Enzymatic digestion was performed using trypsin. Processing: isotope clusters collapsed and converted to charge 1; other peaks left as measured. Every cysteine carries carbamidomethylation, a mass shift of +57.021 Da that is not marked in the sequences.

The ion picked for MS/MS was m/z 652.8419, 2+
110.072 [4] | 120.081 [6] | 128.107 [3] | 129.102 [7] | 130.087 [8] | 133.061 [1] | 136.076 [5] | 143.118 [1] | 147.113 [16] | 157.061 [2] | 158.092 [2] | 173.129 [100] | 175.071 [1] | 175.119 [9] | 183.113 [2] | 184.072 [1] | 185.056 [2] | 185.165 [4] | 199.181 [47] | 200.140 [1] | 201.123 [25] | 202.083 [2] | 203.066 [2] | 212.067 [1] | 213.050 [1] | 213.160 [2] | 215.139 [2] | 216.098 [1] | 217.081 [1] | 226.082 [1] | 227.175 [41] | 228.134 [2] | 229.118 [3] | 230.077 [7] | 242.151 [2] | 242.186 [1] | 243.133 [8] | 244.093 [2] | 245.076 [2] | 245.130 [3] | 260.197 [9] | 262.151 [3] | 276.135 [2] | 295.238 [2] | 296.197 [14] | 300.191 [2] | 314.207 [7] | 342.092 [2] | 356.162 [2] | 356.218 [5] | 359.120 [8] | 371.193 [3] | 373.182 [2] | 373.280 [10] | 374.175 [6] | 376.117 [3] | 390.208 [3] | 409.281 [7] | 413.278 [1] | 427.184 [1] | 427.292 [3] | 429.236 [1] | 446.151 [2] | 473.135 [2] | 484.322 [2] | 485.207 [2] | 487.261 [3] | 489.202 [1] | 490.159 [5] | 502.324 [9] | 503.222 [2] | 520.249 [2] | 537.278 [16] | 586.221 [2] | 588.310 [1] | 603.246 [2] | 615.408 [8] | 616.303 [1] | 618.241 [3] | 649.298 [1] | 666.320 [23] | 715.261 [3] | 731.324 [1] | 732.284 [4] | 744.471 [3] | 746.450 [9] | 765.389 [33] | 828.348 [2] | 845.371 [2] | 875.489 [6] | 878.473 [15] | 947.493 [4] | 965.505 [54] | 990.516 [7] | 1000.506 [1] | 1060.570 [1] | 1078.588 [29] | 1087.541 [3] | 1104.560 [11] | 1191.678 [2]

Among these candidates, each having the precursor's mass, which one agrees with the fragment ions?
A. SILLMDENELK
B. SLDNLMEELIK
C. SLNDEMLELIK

Option C.

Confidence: very high, 99%
Explained peaks:
y(1)-H2O	129.102
y(1)-NH3	130.087
y(1)	147.113
a(2)	173.129
b(2)-H2O	183.113
b(2)	201.123
y(2)-H2O	242.186
y(2)	260.197
int. EML-H2O	356.162
int. LEL	356.218
int. NDE	359.120
y(3)	373.280
int. EML	374.175
int. DEM	376.117
int. MLEL	487.261
int. DEML	489.202
int. NDEM	490.159
y(4)	502.324
y(5)	615.408
y(6)	746.450
y(7)	875.489
y(8)	990.516
y(9)-NH3	1087.541
y(9)	1104.560